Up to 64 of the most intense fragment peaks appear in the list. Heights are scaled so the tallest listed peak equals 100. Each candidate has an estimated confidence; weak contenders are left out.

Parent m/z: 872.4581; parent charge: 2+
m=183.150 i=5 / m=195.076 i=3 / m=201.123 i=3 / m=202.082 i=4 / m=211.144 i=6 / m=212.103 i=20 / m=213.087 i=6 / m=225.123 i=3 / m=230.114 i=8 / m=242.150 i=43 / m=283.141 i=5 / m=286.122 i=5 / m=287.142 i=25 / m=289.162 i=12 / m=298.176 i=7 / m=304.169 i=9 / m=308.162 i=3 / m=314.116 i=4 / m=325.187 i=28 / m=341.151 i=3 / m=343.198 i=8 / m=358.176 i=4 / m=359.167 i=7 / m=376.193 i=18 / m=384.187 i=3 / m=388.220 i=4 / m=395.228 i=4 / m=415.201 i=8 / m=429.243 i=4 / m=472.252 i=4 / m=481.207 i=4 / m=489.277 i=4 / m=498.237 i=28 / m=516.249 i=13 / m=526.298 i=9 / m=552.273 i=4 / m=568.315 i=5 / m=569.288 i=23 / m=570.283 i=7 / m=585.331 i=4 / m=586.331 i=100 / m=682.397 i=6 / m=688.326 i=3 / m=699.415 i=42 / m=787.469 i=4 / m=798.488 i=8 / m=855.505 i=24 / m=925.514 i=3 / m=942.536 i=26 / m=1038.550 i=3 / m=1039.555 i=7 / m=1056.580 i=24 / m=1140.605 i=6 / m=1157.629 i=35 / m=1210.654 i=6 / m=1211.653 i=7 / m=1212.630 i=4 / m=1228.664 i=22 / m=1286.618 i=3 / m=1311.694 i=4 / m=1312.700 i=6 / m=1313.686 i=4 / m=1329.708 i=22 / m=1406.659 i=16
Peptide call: (+42.01)-MLQTATNSGVLPLSGGR
Confidence in the match: almost certain, 99%
Mods: acetylation on the N-terminus | Chemical formula: C73H126N22O25S | Theoretical neutral mass: 1742.8985 Da | Bond coverage: 13 of 16 | From protein: Uncharacterized protein (LMXM_06_1100, E9AKY9) | Location: 1-17 | Observed mass: 1742.902 Da | Order taken from the database: M1-L2, G15-R17
Explained peaks:
y3: 289.16
y4: 376.19
y5: 489.28
y6: 586.33
y7: 699.42
y8: 798.49
y9: 855.51
y10: 942.54
y11: 1056.58
y12: 1157.63
y13: 1228.66
y14: 1329.71
b2: 287.14
b3: 415.20
b4: 516.25
b6: 688.33
y4-NH3: 359.17
y5-NH3: 472.25
y6-H2O: 568.32
y10-NH3: 925.51
y11-NH3: 1039.56
y12-NH3: 1140.61
y13-H2O: 1210.65
y14-H2O: 1311.69
b4-H2O: 498.24
internal-LP-CO: 183.15
internal-LS: 201.12
internal-NS: 202.08
internal-LP: 211.14
internal-QT-H2O: 212.10
internal-QT: 230.11
internal-LQ: 242.15
internal-PLS: 298.18
internal-LQT-H2O: 325.19
internal-LQT: 343.20
y13-H2O iso1: 1211.65

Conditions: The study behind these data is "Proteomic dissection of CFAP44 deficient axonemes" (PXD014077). The sample was sourced from Leishmania mexicana MHOM/GT/2001/U1103. Sample details: strain: MHOM/GT/2001/U1103 Cas9 T7; material: flagellar skeletons (axonemes) of promastigotes; genotype: parental (Cas9 T7); extract: detergent- and salt-insoluble flagellar skeleton fraction. The proteins underwent trypsin digestion. Instrument: Q Exactive (fragmentation by HCD).